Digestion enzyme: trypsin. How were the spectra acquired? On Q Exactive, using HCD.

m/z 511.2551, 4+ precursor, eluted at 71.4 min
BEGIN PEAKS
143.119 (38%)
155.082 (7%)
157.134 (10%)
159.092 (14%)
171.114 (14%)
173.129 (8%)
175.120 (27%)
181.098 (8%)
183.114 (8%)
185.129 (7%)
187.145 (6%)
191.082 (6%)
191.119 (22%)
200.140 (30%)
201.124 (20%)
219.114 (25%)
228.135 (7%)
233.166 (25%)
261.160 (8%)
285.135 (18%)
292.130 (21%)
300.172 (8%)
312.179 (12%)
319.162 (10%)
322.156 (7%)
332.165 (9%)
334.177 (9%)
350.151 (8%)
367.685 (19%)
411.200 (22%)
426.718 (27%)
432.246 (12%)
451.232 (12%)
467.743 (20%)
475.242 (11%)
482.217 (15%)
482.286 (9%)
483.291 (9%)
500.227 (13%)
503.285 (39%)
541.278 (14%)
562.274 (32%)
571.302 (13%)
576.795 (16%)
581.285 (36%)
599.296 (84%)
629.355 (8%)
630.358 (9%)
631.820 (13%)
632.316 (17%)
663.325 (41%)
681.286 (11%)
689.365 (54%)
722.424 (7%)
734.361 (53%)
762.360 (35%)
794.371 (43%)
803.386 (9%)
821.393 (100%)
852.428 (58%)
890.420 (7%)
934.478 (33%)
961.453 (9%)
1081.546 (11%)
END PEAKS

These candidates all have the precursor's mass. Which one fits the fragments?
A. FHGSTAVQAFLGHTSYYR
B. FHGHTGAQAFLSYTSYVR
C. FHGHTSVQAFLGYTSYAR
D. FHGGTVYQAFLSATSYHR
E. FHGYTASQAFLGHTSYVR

Choice D (FHGGTVYQAFLSATSYHR). Count of matched b and y ions: 3 for A, 4 for B, 3 for C, 22 for D and 5 for E.

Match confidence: firm
Assigned peaks: 173.129: int. TV-CO, 175.120: y1, 183.114: int. TV-H2O, 191.119: int. AF-CO, 201.124: int. TV, 219.114: int. AF, 233.166: int. FL-CO, 261.160: int. FL, 285.135: b2, 292.130: int. YQ, 312.179: y2, 332.165: y5++, 367.685: y6++, 411.200: y7++, 467.743: y8++, 475.242: y3, 482.217: b5-H2O, 500.227: b5, 541.278: y9++, 562.274: y4, 571.302: a6, 576.795: y10++, 581.285: b6-H2O, 599.296: b6, 631.820: y11-H2O++, 632.316: y17+++, 663.325: y5, 734.361: y6, 762.360: b7, 803.386: y7-H2O, 821.393: y7, 890.420: b8, 934.478: y8, 961.453: b9, 1081.546: y9